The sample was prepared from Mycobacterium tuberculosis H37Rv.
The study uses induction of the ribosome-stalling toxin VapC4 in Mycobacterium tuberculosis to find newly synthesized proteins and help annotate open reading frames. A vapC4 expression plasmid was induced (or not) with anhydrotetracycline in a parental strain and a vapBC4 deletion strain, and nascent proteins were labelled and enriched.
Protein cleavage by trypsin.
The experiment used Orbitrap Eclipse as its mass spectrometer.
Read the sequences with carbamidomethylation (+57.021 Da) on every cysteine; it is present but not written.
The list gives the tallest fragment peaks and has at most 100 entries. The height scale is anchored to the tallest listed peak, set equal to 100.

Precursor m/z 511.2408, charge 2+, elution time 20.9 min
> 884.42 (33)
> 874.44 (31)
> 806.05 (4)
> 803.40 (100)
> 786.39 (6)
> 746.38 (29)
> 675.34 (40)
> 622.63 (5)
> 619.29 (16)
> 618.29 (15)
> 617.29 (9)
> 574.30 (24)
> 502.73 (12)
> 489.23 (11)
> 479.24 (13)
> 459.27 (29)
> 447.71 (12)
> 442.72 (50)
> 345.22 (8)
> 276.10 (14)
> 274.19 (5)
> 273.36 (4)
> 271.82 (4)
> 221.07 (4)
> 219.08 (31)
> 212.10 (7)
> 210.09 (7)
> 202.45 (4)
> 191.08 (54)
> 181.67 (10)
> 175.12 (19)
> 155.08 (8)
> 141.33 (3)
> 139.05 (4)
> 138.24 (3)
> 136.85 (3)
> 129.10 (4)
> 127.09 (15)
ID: M[+15.9949]AGATDNAVR
Estimated confidence: 99%
Modified residues: oxidation on M1
Elemental formula: C39H68N14O16S
Theoretical neutral mass: 1020.4658 Da
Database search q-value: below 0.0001
Protein: Probable acyl-CoA dehydrogenase FadE8 (fadE8, I6X9J0)
Position in protein: 353-362
Taxon: Mycobacterium tuberculosis
Precursor neutral mass: 1020.467 Da
Fragment annotation: b2-CH4SO (155.08), y1 (175.12), a2 (191.08), b3-CH4SO (212.10), b2 (219.08), y2 (274.19), b3 (276.10), y3 (345.22), y4 (459.27), prec-CH4SO^2 (479.24), prec-NH3^2 (502.73), y5 (574.30), y6 (675.34), y7 (746.38), y8 (803.40), y9 (874.44)